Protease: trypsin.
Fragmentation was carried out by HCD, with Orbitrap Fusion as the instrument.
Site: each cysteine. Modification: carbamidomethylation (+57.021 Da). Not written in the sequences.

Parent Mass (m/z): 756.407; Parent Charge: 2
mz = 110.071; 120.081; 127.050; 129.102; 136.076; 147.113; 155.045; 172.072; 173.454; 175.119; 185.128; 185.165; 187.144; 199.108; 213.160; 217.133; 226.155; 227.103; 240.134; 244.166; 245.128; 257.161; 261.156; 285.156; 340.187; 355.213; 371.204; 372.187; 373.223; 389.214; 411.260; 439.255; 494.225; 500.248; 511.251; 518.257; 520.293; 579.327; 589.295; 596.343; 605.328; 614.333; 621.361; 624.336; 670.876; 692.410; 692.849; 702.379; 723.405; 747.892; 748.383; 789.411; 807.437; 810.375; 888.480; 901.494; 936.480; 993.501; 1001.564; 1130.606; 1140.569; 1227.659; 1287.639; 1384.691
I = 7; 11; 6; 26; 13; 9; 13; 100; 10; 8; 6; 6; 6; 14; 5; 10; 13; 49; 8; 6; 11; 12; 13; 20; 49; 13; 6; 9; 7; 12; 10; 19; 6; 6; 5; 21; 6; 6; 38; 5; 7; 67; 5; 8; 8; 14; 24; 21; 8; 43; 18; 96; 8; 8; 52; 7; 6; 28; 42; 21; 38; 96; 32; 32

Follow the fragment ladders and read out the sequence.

The precursor m/z of 756.407 at charge 2+ translates to a neutral mass of 1510.799 Da.

With water plus a proton (19.018) as the starting point, the y ladder from the C-terminus reads:
y1 147.113: +128.095 = K
y2 261.156: +114.043 = N
y3 389.214: +128.058 = Q
y4 518.257: +129.043 = E
y5 589.295: +71.038 = A
y6 702.379: +113.084 = L/I
y7 789.411: +87.032 = S
y8 888.480: +99.069 = V
y9 1001.564: +113.084 = L/I
y10 1130.606: +129.042 = E
y11 1227.659: +97.053 = P
From: last y ion; to: whole peptide (MH+); difference: 284.15 = a gap (could be Q + R, in either order)

b ions, from the N-terminus, starting at a proton (1.007):
b2 172.072: +171.065 = a gap (could be G + N, in either order)
b3 285.156: +113.084 = L/I
b5 511.251: +226.095 = a gap (could be E + P, in either order)
b6 624.336: +113.085 = L/I
b7 723.405: +99.069 = V

Partial sequence: <gap 171.065>LPELVSLAEQNK. I and L are not distinguished.

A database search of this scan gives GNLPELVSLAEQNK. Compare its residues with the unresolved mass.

GN weighs 171.064, for the gap of 171.065.
Whole peptide: calculated 1510.799 Da, measured 1510.799.

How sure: very high
Marked peaks:
ion	m/z
y1-H2O	129.10
y1	147.11
b2-NH3	155.05
b2	172.07
internal-LA	185.13
internal-LV-CO	185.17
internal-PE-CO	199.11
internal-LV	213.16
internal-PE	227.10
a3	257.16
y2	261.16
b3	285.16
internal-LPE	340.19
y3-H2O	371.20
y3-NH3	372.19
y3	389.21
internal-PELV	439.26
b5-NH3	494.23
y4-H2O	500.25
b5	511.25
y4	518.26
y5	589.30
a6	596.34
y11-H2O^2	605.33
y11^2	614.33
b6	624.34
y12^2	670.88
y6	702.38
b7	723.41
precursor-NH3^2	747.89
y7	789.41
y8	888.48
y9	1001.56
y10	1130.61
y11	1227.66